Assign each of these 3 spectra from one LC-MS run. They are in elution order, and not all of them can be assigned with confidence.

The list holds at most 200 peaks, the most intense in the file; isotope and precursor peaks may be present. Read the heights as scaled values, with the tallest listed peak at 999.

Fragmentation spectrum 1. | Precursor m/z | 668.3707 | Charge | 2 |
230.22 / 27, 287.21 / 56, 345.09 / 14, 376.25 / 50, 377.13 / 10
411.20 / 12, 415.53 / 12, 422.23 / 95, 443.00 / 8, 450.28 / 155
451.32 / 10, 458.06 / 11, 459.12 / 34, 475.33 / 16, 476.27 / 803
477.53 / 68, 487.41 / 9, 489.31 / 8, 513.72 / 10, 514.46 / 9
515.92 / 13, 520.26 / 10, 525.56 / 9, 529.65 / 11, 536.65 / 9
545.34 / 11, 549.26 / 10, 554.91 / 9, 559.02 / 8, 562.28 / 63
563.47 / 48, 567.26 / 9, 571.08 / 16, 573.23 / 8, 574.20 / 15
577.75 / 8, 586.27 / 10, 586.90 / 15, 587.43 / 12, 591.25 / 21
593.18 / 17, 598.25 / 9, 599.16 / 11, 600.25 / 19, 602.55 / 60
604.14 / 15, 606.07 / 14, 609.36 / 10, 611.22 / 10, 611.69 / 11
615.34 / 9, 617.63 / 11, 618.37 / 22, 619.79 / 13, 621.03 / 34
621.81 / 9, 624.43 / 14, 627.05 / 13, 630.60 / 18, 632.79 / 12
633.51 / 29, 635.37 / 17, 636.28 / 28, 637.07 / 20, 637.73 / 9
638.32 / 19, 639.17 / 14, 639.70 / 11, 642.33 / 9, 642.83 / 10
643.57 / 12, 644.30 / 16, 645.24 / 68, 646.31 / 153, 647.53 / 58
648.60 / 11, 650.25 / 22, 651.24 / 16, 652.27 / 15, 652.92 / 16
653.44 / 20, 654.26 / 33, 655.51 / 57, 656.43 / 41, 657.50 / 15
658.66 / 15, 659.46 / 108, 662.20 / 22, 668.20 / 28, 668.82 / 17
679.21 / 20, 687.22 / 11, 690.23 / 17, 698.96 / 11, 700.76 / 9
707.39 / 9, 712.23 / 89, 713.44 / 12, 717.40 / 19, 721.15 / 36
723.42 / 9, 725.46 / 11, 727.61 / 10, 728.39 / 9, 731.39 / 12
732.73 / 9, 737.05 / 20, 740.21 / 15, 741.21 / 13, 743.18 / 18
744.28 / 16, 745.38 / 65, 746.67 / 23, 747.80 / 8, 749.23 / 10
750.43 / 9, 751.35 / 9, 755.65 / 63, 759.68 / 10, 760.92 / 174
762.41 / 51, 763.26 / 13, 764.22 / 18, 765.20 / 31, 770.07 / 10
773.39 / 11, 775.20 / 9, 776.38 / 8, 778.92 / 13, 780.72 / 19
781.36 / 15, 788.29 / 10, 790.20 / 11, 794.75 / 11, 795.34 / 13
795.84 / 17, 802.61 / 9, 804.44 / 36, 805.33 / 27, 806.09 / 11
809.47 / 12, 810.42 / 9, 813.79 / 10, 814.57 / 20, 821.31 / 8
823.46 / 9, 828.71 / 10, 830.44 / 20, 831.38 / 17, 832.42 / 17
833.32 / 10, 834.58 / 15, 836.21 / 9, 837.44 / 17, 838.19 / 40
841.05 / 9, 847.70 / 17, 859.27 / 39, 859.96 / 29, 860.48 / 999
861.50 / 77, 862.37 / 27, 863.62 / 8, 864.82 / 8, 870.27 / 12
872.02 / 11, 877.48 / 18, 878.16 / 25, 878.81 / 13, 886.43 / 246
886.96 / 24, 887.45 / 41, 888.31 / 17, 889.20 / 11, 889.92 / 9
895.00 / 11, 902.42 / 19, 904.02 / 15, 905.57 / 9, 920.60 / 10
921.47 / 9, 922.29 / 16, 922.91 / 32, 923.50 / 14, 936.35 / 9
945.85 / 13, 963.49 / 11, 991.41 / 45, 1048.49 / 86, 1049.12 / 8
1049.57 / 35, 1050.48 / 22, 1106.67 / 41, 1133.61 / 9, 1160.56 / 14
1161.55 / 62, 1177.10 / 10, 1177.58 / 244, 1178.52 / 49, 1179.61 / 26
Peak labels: 476.27 y4+, 591.25 y5+ +D, 886.43 y8+ +PVV, 287.21 b1+ +[TMT6plex]-G, 450.28 b2+ +Y, 646.31 b4+ +PV, 745.38 b5+ +V, 860.48 b6+ +D, 991.41 b7+ +M, 1048.49 b8+ +G, 1161.55 b9+ +I, 459.12 y4-NH3+, 422.23 a2+, 618.37 a4+, 659.46 p-H2O++, 451.32 b2+ M+1, 861.50 b6+ M+1
Candidates:
- [TMT6plex]-GYPVVDMGIR - 99%
Molecular formula: C57[13C]4H99N14[15N]O16S | Calculated monoisotopic mass: 1334.7219 Da | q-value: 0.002 | Order not fixed by the main ion series: P3-V4

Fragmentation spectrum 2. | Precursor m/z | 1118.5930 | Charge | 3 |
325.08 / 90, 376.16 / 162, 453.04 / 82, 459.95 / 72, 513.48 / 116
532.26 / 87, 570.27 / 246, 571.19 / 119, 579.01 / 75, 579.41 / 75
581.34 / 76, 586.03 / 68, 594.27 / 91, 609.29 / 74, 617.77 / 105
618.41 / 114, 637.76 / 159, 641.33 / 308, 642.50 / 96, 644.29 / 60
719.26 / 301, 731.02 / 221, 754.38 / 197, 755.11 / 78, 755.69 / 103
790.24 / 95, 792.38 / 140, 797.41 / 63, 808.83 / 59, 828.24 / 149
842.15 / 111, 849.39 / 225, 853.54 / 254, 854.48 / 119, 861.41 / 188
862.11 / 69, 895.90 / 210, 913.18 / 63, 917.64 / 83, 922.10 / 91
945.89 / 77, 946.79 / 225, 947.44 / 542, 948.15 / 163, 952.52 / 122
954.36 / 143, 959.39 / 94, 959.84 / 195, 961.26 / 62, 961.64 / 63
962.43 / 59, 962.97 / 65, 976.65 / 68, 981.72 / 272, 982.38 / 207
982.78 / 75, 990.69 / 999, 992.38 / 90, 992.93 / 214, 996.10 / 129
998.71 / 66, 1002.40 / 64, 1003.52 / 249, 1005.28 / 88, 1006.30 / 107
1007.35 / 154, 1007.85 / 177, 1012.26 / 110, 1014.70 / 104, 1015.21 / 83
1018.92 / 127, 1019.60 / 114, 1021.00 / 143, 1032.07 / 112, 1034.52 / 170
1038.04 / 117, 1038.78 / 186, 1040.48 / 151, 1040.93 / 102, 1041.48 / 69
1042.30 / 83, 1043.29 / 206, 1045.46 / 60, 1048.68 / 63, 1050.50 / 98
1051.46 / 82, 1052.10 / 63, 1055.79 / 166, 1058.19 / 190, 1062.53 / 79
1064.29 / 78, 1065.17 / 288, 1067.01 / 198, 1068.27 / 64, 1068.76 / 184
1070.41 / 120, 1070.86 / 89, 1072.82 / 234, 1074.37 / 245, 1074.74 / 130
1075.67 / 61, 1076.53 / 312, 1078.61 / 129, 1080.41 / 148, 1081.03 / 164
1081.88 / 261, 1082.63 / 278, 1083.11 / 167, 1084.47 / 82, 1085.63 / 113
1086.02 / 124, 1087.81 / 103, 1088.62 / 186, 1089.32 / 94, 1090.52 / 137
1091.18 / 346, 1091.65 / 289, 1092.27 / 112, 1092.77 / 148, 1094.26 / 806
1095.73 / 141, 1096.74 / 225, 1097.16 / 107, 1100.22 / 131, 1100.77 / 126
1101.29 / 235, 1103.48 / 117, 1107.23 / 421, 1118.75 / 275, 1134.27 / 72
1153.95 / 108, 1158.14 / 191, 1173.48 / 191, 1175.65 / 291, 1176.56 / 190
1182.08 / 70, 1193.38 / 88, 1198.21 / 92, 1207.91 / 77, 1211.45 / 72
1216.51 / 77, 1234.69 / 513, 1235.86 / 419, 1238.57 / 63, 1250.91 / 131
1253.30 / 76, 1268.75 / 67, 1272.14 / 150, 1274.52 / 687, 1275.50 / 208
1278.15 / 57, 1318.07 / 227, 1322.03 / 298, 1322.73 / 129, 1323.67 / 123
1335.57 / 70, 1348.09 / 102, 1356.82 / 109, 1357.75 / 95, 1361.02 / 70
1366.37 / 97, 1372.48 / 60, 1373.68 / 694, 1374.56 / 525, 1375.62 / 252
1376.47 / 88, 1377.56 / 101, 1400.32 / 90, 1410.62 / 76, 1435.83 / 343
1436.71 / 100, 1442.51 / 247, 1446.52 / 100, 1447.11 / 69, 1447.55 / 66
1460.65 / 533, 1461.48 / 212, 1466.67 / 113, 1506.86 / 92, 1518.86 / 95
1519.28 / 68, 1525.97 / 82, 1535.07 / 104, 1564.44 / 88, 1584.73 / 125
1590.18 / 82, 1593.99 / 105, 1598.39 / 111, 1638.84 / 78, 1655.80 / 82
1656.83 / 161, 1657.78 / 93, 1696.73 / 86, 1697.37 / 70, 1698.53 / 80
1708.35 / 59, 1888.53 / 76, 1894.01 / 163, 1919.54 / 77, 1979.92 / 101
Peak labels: 376.16 y1+ +K[TMT6plex], 513.48 y2+ +H, 570.27 y3+ +G, 641.33 y4+ +A, 754.38 y5+ +I, 853.54 y6+ +V, 952.52 y7+ +V, 1322.73 y11+, 849.39 y14++ +NFN, 1894.01 y16+ +PV, 947.44 y16++, 1040.48 y18++ +VS, 1447.11 y26++, 719.26 b4+, 790.24 b5+ +A, 861.41 b6+ +A, 1175.65 b9+ +EGQ, 1274.52 b10+ +V, 1373.68 b11+ +V, 1460.65 b12+ +S, 1656.83 b14+ +PV, 1638.84 b14-H2O+, 990.69 b7+ or y17++, 571.19 y3+ M+1, 642.50 y4+ M+1, 854.48 y6+ M+1, 1176.56 b9+ M+1, 1275.50 b10+ M+1, 1323.67 y11+ M+1, 1374.56 b11+ M+1, 1461.48 b12+ M+1, 1657.78 b14+ M+1
Candidates:
- [TMT6plex]-AC[Carbamidomethyl]EEAAEGQVVSPVNFNSPGQ[Deamidated]VVIAGHK[TMT6plex] - 80%
- [TMT6plex]-AC[Carbamidomethyl]EEAAEGQVVSPVN[Deamidated]FNSPGQVVIAGHK[TMT6plex] - 5%
The fragments leave the site open.

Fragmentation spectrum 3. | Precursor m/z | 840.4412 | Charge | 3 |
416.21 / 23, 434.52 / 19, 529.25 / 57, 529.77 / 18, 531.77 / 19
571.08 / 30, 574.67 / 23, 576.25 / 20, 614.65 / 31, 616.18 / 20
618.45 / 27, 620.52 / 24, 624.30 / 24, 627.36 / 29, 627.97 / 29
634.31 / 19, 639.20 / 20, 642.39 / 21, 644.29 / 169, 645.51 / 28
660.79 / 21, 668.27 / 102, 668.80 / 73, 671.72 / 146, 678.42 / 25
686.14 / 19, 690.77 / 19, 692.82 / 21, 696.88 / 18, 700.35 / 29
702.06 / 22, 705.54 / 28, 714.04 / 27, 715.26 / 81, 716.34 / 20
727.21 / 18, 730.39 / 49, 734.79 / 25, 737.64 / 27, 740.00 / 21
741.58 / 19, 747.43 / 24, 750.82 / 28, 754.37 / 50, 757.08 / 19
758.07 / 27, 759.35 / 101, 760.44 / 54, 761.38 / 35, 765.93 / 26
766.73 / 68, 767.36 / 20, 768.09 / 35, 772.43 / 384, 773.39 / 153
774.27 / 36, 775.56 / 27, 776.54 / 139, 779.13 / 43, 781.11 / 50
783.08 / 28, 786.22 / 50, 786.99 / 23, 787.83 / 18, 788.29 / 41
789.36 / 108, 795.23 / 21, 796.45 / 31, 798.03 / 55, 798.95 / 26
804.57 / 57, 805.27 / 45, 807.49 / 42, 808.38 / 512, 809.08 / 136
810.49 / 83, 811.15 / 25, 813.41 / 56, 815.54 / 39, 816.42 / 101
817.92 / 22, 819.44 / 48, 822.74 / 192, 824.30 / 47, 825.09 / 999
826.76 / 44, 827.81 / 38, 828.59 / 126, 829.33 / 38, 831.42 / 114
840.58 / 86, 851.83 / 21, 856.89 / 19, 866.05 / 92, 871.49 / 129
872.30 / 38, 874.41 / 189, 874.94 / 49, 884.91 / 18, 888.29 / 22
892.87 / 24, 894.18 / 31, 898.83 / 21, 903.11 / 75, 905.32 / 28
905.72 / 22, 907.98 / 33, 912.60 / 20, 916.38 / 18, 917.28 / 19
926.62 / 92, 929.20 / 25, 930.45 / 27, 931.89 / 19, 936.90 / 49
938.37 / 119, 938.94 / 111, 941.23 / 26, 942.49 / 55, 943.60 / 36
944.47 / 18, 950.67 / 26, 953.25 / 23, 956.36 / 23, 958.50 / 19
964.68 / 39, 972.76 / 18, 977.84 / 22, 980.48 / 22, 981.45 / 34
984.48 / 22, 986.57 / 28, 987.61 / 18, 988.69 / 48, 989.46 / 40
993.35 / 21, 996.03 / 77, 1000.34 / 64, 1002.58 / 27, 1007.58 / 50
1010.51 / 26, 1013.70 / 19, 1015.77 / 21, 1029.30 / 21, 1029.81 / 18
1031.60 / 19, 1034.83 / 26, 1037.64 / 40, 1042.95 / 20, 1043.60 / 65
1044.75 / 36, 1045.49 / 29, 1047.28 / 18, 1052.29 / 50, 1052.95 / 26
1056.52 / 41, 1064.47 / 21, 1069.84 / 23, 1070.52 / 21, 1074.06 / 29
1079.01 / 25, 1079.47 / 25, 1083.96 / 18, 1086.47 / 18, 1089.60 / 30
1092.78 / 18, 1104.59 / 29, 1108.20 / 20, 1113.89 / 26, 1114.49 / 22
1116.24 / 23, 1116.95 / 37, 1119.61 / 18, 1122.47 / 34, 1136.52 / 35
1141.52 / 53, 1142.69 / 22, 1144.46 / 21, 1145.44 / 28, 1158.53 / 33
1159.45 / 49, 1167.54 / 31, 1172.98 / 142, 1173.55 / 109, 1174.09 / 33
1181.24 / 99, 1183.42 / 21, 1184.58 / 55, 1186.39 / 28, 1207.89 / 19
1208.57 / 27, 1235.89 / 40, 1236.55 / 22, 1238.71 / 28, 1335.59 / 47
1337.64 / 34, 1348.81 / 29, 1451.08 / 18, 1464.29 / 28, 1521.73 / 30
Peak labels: 416.21 y3+ +QIR, 644.29 y5+ +DL, 715.26 y6+ +A, 772.43 y7+ +G, 871.49 y8+ +V, 942.49 y9+ +A, 1056.52 y10+ +N, 1184.58 y11+ +Q, 759.35 b5+, 1007.58 b7+ +TF, 1122.47 b8+ +D, 1236.55 b9+ +N, 1335.59 b10+ +V, 668.27 b10++, 789.36 b12++ +QN, 825.09 b13++ +A, 874.41 b14++ +V, 938.37 b16++ +GA, 1172.98 b20++, 716.34 y6+ M+1, 760.44 b5+ M+1, 773.39 y7+ M+1, 872.30 y8+ M+1, 943.60 y9+ M+1
Candidates:
- [TMT6plex]-TSQNVTFDNVQNAVGADLQIR - 90%
Molecular formula: C104[13C]4H176N31[15N]O37 | Calculated monoisotopic mass: 2518.2979 Da | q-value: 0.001 | Order not fixed by the main ion series: T1-V5, T6-F7, D17-L18, Q19-I20

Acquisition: Species of origin: Escherichia coli. Sample details: strain: DH5-alpha; material: cell lysate digest; medium: LB broth. The proteins underwent trypsin digestion. These are CID spectra acquired on Orbitrap Fusion. The fragment scans are low resolution (about ±0.5 m/z).